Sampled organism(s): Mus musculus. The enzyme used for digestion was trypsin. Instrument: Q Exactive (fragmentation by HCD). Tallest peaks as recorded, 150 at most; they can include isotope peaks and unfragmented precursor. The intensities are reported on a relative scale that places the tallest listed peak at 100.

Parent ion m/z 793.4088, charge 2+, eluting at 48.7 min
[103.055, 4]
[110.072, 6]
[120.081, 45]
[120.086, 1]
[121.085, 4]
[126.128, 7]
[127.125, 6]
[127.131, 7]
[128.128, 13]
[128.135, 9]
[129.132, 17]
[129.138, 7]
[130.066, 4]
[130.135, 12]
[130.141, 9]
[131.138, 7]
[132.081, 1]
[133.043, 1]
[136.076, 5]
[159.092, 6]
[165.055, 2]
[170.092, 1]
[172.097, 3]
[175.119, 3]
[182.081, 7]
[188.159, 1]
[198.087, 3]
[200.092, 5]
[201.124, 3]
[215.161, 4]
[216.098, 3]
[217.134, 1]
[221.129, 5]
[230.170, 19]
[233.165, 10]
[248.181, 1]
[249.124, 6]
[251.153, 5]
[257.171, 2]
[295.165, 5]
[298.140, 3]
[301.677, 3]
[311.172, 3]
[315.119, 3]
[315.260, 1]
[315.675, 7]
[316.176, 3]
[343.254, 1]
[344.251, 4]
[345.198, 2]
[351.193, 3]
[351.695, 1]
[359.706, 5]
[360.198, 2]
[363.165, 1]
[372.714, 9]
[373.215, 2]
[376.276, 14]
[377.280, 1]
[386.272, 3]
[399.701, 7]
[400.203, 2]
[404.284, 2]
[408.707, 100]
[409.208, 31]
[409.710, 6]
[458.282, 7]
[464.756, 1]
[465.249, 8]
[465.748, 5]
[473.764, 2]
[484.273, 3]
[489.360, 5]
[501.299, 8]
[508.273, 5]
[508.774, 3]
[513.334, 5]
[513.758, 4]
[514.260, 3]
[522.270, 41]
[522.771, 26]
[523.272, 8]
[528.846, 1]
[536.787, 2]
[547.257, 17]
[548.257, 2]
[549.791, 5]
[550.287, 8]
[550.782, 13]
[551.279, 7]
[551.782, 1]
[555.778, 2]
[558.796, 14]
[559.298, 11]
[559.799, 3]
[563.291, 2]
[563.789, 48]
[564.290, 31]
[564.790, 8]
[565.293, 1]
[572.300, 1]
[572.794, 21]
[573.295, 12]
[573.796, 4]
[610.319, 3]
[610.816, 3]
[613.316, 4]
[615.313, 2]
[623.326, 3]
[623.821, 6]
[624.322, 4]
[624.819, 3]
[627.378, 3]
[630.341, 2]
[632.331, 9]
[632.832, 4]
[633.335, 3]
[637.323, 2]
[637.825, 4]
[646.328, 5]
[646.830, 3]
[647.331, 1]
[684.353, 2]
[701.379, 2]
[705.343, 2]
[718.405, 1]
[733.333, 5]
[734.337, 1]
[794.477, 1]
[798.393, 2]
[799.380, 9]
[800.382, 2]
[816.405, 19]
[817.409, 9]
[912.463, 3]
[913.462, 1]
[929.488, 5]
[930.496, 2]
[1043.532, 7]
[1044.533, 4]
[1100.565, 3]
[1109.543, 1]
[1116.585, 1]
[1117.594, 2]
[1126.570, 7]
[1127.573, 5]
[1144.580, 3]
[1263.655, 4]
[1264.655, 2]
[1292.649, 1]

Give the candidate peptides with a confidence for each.
(+229.16)-RDEADINTFIY, probability 99%

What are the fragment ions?
182.08 [y1]; 295.17 [y2]; 386.27 [b1]; 501.30 [b2]; 630.34 [b3]; 701.38 [b4]; 816.41 [b5]; 408.71 [b5++]; 929.49 [b6]; 465.25 [b6++]; 1043.53 [b7]; 522.27 [b7++]; 1144.58 [b8]; 572.79 [b8++]; 646.33 [b9++]; 484.27 [b2-NH3]; 613.32 [b3-NH3]; 684.35 [b4-NH3]; 798.39 [b5-H2O]; 799.38 [b5-NH3]; 399.70 [b5-H2O++]; 912.46 [b6-NH3]; 513.76 [b7-NH3++]; 1126.57 [b8-H2O]; 563.79 [b8-H2O++]; 637.32 [b9-H2O++]; 1116.59 [a8]; 198.09 [internal-NT-H2O]; 216.10 [internal-NT]; 221.13 [internal-TF-CO]; 249.12 [internal-TF]; 363.17 [internal-NTF]; 120.08 [imm F]; 136.08 [imm Y]; 230.17 [tag ion]; 126.13 [reporter ion]; 127.13 [reporter ion]; 127.13 [reporter ion]; 128.13 [reporter ion]; 128.14 [reporter ion]; 129.13 [reporter ion]; 129.14 [reporter ion]; 130.14 [reporter ion]; 130.14 [reporter ion]; 131.14 [reporter ion]; 121.09 [imm F isotope]; 400.20 [b5-H2O++ isotope]; 409.21 [b5++ isotope]; 409.71 [b5++ 2nd isotope]; 465.75 [b6++ isotope]; 514.26 [b7-NH3++ isotope]; 522.77 [b7++ isotope]; 523.27 [b7++ 2nd isotope]; 564.29 [b8-H2O++ isotope]; 564.79 [b8-H2O++ 2nd isotope]; 565.29 [b8-H2O++ 3rd isotope]; 573.30 [b8++ isotope]; 573.80 [b8++ 2nd isotope]; 637.83 [b9-H2O++ isotope]; 646.83 [b9++ isotope]; 647.33 [b9++ 2nd isotope]; 800.38 [b5-NH3 isotope]; 817.41 [b5 isotope]; 913.46 [b6-NH3 isotope]; 930.50 [b6 isotope]; 1044.53 [b7 isotope]; 1127.57 [b8-H2O isotope]